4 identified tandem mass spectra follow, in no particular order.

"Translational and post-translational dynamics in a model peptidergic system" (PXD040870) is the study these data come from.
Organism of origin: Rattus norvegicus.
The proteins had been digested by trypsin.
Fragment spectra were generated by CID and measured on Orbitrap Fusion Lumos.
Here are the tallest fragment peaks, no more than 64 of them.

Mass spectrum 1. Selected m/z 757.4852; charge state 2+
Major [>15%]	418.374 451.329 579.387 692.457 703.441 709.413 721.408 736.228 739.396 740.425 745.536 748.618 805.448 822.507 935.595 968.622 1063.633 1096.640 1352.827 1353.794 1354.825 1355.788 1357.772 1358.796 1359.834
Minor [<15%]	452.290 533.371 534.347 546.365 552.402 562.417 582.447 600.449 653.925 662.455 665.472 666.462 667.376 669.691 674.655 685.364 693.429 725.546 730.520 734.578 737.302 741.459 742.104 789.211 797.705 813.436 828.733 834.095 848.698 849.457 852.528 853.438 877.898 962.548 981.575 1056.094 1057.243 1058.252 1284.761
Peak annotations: y1 = 451.33, b2 = 546.37, y2 = 579.39, y3 = 692.46, b3 = 709.41, b4-NH3 = 805.45, b4 = 822.51, b5 = 935.60, y5 = 968.62, b6 = 1063.63, y6 = 1096.64
Top candidate: (tmtpro)-LQYLLQK(tmtpro) - 99%
Modifications: a TMTpro tag on the N-terminus and a TMTpro tag on K7
Theoretical neutral mass: 1512.9525 Da
Backbone bonds with an ion: 6 of 6
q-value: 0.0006

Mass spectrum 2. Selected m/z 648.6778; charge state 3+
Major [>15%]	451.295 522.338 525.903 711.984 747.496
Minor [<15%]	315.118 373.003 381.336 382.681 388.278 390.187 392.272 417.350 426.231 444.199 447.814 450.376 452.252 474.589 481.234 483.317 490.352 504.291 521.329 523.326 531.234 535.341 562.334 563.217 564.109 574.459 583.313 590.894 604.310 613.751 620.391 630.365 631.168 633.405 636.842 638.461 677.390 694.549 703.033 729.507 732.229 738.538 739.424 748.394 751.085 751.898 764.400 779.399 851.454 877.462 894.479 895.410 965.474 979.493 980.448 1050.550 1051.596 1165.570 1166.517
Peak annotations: y2 = 522.34, b3 = 562.33, y3-H2O = 633.41, b4 = 677.39, y11^2+ = 748.39, b5 = 764.40, b6 = 851.45, y5-NH3 = 877.46, y5 = 894.48, b7 = 979.49, b8 = 1050.55, b9 = 1165.57
Top candidate: (tmtpro)-SGIDSSQADQEAK(tmtpro) - 99%
Modifications: a TMTpro tag on the N-terminus and a TMTpro tag on K13
Theoretical neutral mass: 1943.0093 Da
Backbone bonds with an ion: 9 of 12
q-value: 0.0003
Organism: Rattus norvegicus

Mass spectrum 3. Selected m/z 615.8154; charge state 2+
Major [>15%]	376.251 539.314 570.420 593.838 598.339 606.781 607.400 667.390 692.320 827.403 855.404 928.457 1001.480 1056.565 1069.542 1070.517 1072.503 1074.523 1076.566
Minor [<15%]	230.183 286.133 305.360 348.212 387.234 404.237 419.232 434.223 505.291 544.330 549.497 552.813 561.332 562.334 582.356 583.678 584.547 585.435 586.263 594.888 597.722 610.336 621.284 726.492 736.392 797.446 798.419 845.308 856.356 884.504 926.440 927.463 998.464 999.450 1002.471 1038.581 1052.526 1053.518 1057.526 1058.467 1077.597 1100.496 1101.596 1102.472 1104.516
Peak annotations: b1 = 376.25, y3 = 404.24, b2 = 539.31, a3 = 582.36, b3 = 610.34, y5 = 621.28, b4 = 667.39, y6 = 692.32, b5 = 827.40, y7 = 855.40, b6 = 928.46
Top candidate: (tmtpro)-AYAGC(cam)TQR - 99%
Modifications: a TMTpro tag on the N-terminus and carbamidomethylation on C5
Theoretical neutral mass: 1229.6147 Da
Backbone bonds with an ion: 6 of 7
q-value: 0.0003

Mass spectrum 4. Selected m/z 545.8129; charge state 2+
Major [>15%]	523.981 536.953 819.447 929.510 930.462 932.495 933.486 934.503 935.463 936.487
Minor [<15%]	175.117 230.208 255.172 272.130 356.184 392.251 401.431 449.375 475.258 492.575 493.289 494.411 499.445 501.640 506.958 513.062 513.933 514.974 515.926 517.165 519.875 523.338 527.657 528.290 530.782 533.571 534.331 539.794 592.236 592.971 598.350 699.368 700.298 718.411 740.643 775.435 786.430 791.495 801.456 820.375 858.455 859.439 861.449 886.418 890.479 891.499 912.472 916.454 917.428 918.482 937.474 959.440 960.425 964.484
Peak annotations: y1 = 175.12, y3-NH3 = 356.18, b1 = 392.25, b2 = 493.29, y5 = 598.35, y6 = 699.37, b4 = 718.41, b5-H2O = 801.46, b5 = 819.45
Top candidate: (tmtpro)-STPQTPR - 90%
Modifications: a TMTpro tag on the N-terminus
Theoretical neutral mass: 1089.6103 Da
Backbone bonds with an ion: 5 of 6
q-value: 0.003
Organism: Rattus norvegicus